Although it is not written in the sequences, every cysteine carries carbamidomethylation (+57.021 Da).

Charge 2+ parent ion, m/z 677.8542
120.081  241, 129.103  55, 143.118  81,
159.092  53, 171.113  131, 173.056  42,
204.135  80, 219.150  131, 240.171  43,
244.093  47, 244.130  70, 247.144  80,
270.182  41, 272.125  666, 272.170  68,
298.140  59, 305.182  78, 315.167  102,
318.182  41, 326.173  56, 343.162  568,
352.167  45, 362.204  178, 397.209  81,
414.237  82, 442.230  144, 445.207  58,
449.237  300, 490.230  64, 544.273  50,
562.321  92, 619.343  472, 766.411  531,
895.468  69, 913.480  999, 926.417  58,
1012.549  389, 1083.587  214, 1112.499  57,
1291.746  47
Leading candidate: GDVAVFFGLSGTGK
Certainty: confident
Modifications: none | Formula: C62H95N15O19 | Precursor mass error: +0.7 ppm | Matched intensity: 89% | Backbone bonds with an ion: 11 of 13 | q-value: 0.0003 | Neutral mass: 1353.694 Da | Order not fixed by the main ion series: G1-D2, G13-K14
Ion assignments:
mz,ion
120.081,immonium F
129.103,y1-H2O
143.118,int(VA-CO)
171.113,int(VA)
173.056,b2
204.135,y2
219.150,int(VF-CO)
244.130,a3
247.144,int(VF)
270.182,int(VAV)
272.125,b3
305.182,y3
315.167,a4
318.182,int(AVF)
343.162,b4
352.167,int(FFG)
362.204,y4
414.237,a5
442.230,b5
449.237,y5
562.321,y6
619.343,y7
766.411,y8
895.468,y9-H2O
913.480,y9
1012.549,y10
1083.587,y11

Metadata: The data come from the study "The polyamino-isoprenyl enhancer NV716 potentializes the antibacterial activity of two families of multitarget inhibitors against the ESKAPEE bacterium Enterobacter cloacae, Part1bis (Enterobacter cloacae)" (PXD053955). Derived from Enterobacter cloacae. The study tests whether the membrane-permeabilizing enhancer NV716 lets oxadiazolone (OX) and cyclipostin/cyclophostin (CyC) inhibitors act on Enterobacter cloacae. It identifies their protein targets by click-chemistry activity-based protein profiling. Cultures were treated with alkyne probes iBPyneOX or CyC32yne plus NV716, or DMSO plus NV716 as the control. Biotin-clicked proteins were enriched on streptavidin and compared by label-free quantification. The sample: strain: ATCC 23355; material: cell lysate; extract: streptavidin enrichment of click-labelled proteins. Digestion protease: trypsin. Mass spectrometer used: Q Exactive Plus. The software merged each recognised isotope cluster into one peak at charge 1.